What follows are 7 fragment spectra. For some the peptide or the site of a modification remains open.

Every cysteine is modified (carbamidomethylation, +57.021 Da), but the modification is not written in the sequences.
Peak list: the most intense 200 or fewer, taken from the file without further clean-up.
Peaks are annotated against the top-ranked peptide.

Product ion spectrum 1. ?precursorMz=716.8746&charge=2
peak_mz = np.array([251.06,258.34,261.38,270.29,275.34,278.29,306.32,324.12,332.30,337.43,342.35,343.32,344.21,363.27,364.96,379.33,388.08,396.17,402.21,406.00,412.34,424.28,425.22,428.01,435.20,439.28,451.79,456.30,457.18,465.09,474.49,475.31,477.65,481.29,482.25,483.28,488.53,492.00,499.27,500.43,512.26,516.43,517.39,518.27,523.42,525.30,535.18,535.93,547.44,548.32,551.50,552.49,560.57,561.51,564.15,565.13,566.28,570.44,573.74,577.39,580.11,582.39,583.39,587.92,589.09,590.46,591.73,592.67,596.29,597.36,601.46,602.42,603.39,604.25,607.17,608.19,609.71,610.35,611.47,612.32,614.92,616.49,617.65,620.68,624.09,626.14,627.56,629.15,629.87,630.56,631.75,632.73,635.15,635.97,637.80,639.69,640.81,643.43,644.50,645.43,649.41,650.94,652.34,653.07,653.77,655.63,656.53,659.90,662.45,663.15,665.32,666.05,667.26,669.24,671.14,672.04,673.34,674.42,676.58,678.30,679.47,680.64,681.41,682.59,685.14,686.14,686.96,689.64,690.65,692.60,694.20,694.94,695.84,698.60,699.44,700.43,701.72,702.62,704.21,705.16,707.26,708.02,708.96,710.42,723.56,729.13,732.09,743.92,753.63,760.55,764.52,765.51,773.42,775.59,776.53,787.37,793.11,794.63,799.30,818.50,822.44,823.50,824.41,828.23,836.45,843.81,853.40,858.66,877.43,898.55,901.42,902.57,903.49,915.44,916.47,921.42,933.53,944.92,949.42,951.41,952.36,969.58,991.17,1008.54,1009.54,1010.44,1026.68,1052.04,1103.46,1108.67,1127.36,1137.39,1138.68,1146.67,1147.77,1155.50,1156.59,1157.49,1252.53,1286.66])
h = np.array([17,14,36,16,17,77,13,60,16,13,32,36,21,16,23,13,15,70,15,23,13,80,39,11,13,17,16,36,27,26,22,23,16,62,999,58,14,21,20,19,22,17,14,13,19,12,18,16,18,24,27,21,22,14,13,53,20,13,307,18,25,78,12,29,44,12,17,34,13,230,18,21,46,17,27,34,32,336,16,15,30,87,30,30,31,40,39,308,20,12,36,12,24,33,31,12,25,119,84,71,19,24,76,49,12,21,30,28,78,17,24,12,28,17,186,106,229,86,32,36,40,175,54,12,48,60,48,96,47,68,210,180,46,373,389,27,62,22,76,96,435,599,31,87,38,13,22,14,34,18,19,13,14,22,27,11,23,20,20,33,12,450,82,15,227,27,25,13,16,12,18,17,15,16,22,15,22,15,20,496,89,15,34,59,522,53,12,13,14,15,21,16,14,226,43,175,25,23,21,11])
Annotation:
mz,ion
278.29,y2 +PR(+6)
482.25,y4 +GF
597.36,y5 +D
710.42,y6 +L
823.50,y7 +L
1009.54,y8 +W
1146.67,y9 +H
573.74,y9++
673.34,y11++ +AQ
424.28,b4
610.35,b5 +W
836.45,b7 +LL
951.41,b8 +D
1008.54,b9 +G
1155.50,b10 +F
1252.53,b11 +P
705.16,b6-H2O
818.50,b7-H2O
933.53,b8-H2O
396.17,a4
708.02,prec-H2O++
483.28,y4 isotope
611.47,b5 isotope
824.41,y7 isotope
952.36,b8 isotope
1010.44,y8 isotope
1147.77,y9 isotope
1156.59,b10 isotope
Likeliest peptide: SAQHWLLDGFPR(+6)
Confidence: 0.99
Runners-up: -
Modified residues: a heavy SILAC label on R12

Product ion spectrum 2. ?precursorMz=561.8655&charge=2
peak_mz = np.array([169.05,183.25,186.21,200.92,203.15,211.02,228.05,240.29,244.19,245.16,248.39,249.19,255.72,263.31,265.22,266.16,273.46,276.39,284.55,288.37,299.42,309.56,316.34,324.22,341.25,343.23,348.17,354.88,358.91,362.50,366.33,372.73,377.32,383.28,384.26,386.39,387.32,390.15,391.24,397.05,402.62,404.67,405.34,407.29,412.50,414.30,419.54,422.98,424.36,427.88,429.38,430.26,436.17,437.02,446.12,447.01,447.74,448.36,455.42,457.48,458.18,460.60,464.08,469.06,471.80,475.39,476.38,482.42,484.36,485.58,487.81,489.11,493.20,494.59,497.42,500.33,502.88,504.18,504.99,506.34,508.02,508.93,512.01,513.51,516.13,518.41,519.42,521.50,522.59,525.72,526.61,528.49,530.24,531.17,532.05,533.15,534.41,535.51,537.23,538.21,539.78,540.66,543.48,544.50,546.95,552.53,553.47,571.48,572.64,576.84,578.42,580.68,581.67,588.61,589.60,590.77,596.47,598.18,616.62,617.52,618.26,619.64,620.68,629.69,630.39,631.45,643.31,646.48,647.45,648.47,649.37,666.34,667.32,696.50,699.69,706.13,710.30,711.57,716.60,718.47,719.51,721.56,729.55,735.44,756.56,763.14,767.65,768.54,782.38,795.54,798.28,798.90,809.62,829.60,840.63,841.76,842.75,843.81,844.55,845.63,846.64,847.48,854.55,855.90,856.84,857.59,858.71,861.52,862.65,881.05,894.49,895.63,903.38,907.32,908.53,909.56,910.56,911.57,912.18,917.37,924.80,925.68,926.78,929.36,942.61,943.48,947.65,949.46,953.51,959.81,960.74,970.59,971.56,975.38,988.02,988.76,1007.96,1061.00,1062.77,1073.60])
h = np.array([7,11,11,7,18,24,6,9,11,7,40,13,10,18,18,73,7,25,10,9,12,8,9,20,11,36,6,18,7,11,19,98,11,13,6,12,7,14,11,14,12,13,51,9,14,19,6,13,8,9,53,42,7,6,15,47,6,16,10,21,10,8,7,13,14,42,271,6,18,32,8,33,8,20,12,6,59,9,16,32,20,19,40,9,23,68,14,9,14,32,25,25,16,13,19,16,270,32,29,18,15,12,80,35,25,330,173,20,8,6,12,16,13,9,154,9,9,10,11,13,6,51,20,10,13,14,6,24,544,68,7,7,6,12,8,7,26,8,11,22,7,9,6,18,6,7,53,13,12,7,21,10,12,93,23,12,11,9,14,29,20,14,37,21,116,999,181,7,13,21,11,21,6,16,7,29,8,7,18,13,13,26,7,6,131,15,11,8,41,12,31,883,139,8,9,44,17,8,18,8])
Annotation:
mz,ion
266.16,y2 +IK(+6)
476.38,y4 +PL
589.60,y5 +I
718.47,y6 +E
960.74,y8 +LE
276.39,b2 +R(+6)L
405.34,b3 +E
534.41,b4 +E
647.45,b5 +I
372.73,b6++ +P
857.59,b7 +L
970.59,b8 +I
571.48,y5-H2O
840.63,b7-NH3
506.34,a4
829.60,y7-H2O or a7
942.61,y8-H2O or a8
552.53,prec-H2O++
535.51,b4 isotope
572.64,y5-H2O isotope
590.77,y5 isotope
648.47,b5 isotope
719.51,y6 isotope
841.76,b7-NH3 isotope
858.71,b7 isotope
971.56,b8 isotope
Likeliest peptide: R(+6)LEEIPLIK(+6)
Confidence: 0.99
Runners-up: -
Modified residues: a heavy SILAC label on R1 and a heavy SILAC label on K9

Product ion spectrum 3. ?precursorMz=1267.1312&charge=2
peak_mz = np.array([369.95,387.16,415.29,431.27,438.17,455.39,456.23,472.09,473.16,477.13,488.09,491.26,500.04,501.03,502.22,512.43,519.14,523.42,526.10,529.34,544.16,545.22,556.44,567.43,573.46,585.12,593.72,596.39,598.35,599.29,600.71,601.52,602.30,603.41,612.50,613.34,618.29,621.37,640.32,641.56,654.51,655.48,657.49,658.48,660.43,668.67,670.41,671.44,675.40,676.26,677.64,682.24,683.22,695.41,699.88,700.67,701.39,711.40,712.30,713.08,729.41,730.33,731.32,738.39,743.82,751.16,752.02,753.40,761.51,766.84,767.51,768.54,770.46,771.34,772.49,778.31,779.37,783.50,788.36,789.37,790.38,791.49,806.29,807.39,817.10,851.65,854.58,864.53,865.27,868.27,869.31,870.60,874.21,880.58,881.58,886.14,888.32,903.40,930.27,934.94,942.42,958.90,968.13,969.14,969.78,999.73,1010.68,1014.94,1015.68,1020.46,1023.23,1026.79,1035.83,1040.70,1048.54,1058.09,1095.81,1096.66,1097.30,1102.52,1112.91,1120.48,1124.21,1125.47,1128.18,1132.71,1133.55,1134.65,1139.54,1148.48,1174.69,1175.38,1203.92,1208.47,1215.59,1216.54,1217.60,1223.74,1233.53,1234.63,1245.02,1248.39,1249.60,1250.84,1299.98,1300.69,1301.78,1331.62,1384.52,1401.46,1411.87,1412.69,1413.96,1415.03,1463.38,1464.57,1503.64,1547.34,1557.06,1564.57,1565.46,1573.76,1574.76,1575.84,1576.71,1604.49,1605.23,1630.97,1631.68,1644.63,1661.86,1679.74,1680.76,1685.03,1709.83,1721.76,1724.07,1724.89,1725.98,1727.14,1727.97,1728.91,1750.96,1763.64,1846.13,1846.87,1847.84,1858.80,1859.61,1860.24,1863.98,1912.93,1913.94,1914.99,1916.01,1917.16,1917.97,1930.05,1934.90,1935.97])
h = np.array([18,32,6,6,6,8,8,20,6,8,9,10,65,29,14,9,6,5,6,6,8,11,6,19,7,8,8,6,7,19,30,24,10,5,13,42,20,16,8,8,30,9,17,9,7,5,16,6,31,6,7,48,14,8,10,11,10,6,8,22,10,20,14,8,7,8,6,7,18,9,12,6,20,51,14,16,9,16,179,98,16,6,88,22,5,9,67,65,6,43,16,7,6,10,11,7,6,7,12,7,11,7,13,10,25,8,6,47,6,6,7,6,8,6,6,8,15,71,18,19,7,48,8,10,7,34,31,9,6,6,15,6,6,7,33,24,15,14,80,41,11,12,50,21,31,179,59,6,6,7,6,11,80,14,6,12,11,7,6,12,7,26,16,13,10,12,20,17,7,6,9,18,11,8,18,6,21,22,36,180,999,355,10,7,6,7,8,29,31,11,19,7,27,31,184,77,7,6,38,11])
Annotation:
mz,ion
854.58,y8
969.78,y9 +D
1132.71,y10 +Y
1300.69,y12 +PA
1413.96,y13 +L
1573.76,y14 +C
1727.97,y16 +PG
864.53,y16++
1858.80,y17 +M
1916.01,y18 +G
1014.94,y19++ +L
1096.66,y20++ +Y
675.40,b7
806.29,b8 +M
1120.48,b11 +PGC
1233.53,b12 +L
1934.90,b19
788.36,b8-H2O
1215.59,b12-H2O
676.26,b7 isotope
807.39,b8 isotope
1234.63,b12 isotope
1301.78,y12 isotope
1415.03,y13 isotope
1574.76,y14 isotope
1728.91,y16 isotope
1859.61,y17 isotope
1917.16,y18 isotope
1935.97,b19 isotope
Likeliest peptide: GQGVYLGMPGCLPAYDALAGEFIK(+6)
Confidence: 0.99
Runners-up: -
Modified residues: a heavy SILAC label on K24

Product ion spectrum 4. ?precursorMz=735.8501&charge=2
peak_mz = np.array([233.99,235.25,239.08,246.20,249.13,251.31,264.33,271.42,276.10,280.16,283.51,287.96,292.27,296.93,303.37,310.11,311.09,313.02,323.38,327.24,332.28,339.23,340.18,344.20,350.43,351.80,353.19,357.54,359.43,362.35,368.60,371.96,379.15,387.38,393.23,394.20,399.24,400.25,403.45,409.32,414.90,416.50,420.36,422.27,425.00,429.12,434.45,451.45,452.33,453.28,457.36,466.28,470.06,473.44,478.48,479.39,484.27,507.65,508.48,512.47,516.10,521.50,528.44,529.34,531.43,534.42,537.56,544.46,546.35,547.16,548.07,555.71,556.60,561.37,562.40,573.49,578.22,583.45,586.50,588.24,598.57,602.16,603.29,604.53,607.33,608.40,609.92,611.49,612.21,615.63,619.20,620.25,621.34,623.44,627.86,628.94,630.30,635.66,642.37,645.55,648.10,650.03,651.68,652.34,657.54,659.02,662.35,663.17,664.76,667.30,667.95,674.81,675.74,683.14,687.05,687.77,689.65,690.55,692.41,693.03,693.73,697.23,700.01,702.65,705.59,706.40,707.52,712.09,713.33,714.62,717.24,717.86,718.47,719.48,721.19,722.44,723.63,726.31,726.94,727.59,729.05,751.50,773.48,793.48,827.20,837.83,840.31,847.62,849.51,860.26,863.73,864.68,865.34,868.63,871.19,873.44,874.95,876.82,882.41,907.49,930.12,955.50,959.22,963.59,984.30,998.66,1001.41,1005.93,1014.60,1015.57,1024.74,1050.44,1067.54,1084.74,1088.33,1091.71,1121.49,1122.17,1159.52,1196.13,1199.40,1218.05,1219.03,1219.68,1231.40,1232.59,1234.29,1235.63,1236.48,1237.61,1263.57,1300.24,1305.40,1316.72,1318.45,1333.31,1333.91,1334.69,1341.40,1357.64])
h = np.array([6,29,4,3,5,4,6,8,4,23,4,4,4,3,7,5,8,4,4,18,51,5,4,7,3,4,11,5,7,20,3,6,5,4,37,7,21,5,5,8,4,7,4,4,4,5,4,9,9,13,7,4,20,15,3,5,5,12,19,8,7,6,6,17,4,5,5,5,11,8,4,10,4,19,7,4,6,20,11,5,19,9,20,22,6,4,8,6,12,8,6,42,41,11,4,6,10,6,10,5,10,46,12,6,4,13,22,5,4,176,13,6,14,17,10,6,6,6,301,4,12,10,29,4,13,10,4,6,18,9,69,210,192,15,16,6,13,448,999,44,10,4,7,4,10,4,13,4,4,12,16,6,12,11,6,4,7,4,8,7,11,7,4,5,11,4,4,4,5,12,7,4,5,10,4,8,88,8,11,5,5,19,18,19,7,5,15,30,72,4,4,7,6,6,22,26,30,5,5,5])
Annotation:
mz,ion
603.29,y5
1121.49,y10
1236.48,y11 +D
667.30,y12++ +P
235.25,b2 +HP
1318.45,b12
332.28,b3-H2O
393.23,a4
726.94,prec-H2O++
1237.61,y11 isotope
Likeliest peptide: HPDASVNFSEFSK(+6)
Confidence: 0.99
Runners-up: -
Modified residues: a heavy SILAC label on K13

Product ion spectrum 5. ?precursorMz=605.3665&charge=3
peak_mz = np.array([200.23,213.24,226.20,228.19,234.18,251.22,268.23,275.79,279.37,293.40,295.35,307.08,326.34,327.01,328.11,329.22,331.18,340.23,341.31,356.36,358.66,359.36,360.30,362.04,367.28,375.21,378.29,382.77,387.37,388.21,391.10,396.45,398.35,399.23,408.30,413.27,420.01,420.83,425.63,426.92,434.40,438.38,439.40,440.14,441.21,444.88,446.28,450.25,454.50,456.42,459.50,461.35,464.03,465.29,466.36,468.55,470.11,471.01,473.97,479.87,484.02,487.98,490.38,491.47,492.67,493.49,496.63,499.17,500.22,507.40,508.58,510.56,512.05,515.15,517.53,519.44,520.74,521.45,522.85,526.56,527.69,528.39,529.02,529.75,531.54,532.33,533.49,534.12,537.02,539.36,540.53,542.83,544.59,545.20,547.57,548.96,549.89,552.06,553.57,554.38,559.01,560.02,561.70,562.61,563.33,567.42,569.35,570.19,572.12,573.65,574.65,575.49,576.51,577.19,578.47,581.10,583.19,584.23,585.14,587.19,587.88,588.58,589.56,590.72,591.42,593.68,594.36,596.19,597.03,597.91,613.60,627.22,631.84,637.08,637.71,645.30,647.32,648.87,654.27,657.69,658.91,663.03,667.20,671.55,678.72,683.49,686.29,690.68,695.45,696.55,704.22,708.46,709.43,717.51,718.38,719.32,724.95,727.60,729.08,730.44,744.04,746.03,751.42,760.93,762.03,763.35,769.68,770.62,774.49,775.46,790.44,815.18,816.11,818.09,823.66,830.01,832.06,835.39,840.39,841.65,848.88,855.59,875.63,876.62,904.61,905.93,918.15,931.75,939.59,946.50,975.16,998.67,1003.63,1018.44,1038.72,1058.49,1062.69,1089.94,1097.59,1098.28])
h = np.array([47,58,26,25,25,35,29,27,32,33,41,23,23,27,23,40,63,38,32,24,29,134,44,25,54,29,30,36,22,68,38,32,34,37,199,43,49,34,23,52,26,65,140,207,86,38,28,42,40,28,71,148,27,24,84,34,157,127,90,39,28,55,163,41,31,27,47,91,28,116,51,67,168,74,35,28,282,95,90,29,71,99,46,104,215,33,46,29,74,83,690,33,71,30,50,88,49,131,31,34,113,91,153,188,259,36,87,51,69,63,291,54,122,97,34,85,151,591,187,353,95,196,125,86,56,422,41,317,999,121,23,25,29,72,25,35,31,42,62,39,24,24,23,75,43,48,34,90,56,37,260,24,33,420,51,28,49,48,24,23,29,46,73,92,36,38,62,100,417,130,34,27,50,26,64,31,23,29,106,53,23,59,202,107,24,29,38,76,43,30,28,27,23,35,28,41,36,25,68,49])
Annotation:
mz,ion
408.30,y3 +INR(+6)
507.40,y4 +V
717.51,y6 +PL
359.36,y6++
774.49,y7 +G
875.63,y8 +T
840.39,b8
939.59,b9 +V
520.74,b10++ +T
704.22,b14++
490.38,y4-NH3
596.19,b6-H2O
461.35,b9-H2O++
512.05,b10-H2O++
540.53,b11-H2O++
491.47,y4-NH3 isotope
508.58,y4 isotope
718.38,y6 isotope
775.46,y7 isotope
876.62,y8 isotope
Likeliest peptide: QLDSGLLLVTGPLVINR(+6)
Confidence: 0.75
Runners-up: -

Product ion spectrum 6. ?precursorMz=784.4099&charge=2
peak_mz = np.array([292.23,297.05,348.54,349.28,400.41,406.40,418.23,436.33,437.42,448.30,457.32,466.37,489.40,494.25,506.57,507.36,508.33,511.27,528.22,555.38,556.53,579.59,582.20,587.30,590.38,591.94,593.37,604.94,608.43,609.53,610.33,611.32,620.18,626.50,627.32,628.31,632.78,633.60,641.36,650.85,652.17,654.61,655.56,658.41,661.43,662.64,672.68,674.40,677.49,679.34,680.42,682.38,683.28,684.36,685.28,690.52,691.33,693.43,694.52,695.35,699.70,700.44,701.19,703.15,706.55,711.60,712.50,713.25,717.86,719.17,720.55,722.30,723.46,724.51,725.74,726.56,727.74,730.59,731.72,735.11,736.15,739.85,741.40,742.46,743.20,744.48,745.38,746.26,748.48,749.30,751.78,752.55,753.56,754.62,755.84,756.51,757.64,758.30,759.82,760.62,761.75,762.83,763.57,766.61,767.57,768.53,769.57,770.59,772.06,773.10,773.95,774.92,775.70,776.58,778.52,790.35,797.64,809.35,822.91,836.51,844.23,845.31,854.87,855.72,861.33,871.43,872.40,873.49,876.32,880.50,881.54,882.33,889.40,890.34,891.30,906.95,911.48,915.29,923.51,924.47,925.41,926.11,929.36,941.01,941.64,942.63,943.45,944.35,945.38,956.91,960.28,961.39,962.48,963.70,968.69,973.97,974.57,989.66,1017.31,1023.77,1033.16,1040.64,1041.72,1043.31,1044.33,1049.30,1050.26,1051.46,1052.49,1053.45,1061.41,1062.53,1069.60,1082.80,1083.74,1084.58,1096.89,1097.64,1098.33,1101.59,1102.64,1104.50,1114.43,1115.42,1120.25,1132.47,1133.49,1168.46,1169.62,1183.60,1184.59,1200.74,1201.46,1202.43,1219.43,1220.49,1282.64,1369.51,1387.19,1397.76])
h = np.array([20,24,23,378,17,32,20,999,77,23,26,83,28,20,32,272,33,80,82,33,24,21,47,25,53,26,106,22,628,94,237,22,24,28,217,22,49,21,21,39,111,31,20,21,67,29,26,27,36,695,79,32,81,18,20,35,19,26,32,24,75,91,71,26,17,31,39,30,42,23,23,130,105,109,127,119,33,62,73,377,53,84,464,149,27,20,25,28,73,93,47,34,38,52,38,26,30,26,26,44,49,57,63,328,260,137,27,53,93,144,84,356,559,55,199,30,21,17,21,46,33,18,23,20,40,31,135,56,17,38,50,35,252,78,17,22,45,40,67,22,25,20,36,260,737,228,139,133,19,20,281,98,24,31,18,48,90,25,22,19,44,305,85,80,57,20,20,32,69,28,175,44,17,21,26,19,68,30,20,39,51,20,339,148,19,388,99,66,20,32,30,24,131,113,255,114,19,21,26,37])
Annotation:
mz,ion
349.28,y3 +PAR(+6)
436.33,y4 +S
507.36,y5 +A
608.43,y6 +T
679.34,y7 +A
778.52,y8 +V
941.64,y9 +Y
1040.64,y10 +V
1397.76,y13 +DNQ
528.22,b5
627.32,b6 +V
790.35,b7 +Y
889.40,b8 +V
1061.41,b10 +AT
1132.47,b11 +A
1219.43,b12 +S
661.43,y7-H2O
511.27,b5-NH3
610.33,b6-NH3
871.43,b8-H2O
872.40,b8-NH3
775.70,prec-H2O++
437.42,y4 isotope
508.33,y5 isotope
609.53,y6 isotope
611.32,b6-NH3 isotope
628.31,b6 isotope
680.42,y7 isotope
873.49,b8-NH3 isotope
890.34,b8 isotope
942.63,y9 isotope
1041.72,y10 isotope
1062.53,b10 isotope
1133.49,b11 isotope
1220.49,b12 isotope
Likeliest peptide: AVDNQVYVATASPAR(+6)
Confidence: 0.99
Runners-up: -
Modified residues: a heavy SILAC label on R15

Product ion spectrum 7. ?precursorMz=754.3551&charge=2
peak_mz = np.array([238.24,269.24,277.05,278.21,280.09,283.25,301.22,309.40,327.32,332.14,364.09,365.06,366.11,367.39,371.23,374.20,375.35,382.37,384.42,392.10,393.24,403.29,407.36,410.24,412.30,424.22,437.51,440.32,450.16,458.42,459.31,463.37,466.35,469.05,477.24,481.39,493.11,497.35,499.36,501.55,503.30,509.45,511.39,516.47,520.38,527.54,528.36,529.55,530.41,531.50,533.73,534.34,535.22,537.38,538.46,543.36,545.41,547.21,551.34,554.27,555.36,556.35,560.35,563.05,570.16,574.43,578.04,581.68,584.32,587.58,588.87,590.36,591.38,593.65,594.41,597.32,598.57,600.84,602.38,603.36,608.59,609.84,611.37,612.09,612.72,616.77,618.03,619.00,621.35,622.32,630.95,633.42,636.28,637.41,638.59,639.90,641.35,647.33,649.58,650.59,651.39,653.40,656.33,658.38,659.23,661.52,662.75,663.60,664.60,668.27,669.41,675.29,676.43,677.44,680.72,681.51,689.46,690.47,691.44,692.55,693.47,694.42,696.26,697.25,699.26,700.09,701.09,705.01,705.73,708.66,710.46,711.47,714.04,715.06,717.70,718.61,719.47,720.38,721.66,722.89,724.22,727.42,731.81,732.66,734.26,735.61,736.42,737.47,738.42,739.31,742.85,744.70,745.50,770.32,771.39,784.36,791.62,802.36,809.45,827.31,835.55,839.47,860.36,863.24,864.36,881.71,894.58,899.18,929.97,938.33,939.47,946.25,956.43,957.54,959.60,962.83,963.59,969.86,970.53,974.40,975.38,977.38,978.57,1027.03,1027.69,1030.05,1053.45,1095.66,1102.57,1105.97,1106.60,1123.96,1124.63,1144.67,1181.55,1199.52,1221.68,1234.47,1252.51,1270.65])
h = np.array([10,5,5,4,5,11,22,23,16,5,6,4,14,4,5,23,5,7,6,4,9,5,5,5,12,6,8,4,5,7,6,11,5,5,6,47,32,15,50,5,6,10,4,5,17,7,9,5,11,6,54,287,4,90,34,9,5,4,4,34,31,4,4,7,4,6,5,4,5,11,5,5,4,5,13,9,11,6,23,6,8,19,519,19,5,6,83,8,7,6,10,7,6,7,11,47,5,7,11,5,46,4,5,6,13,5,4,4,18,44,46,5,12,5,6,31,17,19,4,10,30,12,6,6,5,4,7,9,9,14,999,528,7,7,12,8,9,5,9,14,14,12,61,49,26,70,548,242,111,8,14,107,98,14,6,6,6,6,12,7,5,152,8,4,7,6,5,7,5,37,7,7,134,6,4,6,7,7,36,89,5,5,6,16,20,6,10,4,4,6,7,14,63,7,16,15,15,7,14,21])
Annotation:
mz,ion
309.40,y3 +AGR(+6)
534.34,y6 +PGA
681.51,y7 +F
738.42,y8 +G
839.47,y9 +T
970.53,y10 +M
1124.63,y12 +PG
611.37,y13++ +P
639.90,y14++ +G
668.27,y15++ +G
481.39,b6
669.41,b8 +GM
974.40,b11 +TGF
1270.65,b15
602.38,y13-H2O++
651.39,b8-H2O
956.43,b11-H2O
535.22,y6 isotope
739.31,y8 isotope
957.54,b11-H2O isotope
975.38,b11 isotope
Likeliest peptide: GDGGPPGMTGFPGAAGR(+6)
Confidence: 0.99
Runners-up: -
Modified residues: a heavy SILAC label on R17

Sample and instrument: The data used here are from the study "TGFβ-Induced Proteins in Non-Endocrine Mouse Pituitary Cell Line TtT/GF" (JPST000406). The sample was taken from Mus musculus. The proteins had been digested by trypsin. Data were collected on LTQ Orbitrap. The fragment scans are low resolution (about ±0.5 m/z).